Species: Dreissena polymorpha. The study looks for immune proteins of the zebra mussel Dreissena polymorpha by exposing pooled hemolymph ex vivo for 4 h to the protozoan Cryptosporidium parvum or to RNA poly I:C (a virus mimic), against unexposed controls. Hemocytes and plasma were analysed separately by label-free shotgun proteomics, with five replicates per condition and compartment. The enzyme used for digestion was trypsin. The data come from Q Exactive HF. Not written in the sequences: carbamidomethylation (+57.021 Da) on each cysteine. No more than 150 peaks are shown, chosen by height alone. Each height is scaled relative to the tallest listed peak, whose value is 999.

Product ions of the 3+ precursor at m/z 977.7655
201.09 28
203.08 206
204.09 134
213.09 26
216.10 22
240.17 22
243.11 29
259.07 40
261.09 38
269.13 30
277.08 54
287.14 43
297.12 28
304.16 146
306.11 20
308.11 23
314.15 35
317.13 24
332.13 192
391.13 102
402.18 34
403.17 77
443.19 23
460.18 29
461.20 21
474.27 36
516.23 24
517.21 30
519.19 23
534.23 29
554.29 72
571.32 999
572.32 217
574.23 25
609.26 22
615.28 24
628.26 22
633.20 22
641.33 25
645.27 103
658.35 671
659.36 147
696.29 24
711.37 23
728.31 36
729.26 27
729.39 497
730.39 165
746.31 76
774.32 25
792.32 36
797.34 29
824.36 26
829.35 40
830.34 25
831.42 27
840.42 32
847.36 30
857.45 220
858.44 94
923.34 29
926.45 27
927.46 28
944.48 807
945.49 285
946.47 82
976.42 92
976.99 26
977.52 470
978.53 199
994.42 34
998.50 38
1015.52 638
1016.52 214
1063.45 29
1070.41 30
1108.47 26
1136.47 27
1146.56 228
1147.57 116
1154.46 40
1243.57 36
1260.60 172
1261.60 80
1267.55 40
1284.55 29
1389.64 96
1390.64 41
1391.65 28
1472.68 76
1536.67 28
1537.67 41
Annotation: 571.32 y5 | 944.48 y9 | 658.35 y6 | 1015.52 y10 | 729.39 y7 | 945.49 y9 isotope | 1146.56 y11 | 857.45 y8 | 572.32 y5 isotope | 1016.52 y10 isotope | 203.08 b2 | 332.13 b3 | 1260.60 y12 | 730.39 y7 isotope | 304.16 y2 | 645.27 b7 | 391.13 internal M[Oxidation]EN | 1389.64 y13 | 1261.60 y12 isotope | 403.17 b4 | 746.31 b8 | 1472.68 y14-CH4SO | 554.29 y5-NH3 | 277.08 internal M[Oxidation]E | 287.14 y2-NH3 | 1390.64 y13 isotope | 1537.67 y14 isotope | 1154.46 b11 | 259.07 internal M[Oxidation]E-H2O | 1267.55 b12 | 829.35 b9-H2O | 998.50 y10-NH3 | 261.09 internal ME | 474.27 y4 | 728.31 b8-H2O | 1243.57 y12-NH3 | 314.15 internal AGGQ | 994.42 b10 | 402.18 internal CLQ | 840.42 y8-NH3 | 517.21 b6 | 847.36 b9 | 243.11 internal GGQ | 460.18 b5 | 927.46 y9-NH3 | 1536.67 y14 | 1391.65 y13 2nd isotope | 201.09 internal EA | 926.45 y9-H2O | 824.36 y15-NH3²⁺ | 830.34 b9-NH3 | 641.33 y6-NH3 | 317.13 internal NMA | 711.37 y7-H2O | 308.11 internal FC | 519.19 internal QM[Oxidation]EN | 216.10 internal SQ
Assignment: AMEAGGQTTFCLQM[Oxidation]ENMASQASPGIER
Match probability: 0.99
Mods: oxidation on M14
Molecular formula: C118H191N35O44S4
Precursor error: +2.7 ppm
Source protein: Alpha-2-macroglobulin (DPMN_107739, A0A9D4K7I7)
Protein positions: 33-59
Organism: Dreissena polymorpha
Precursor neutral mass: 2930.275 Da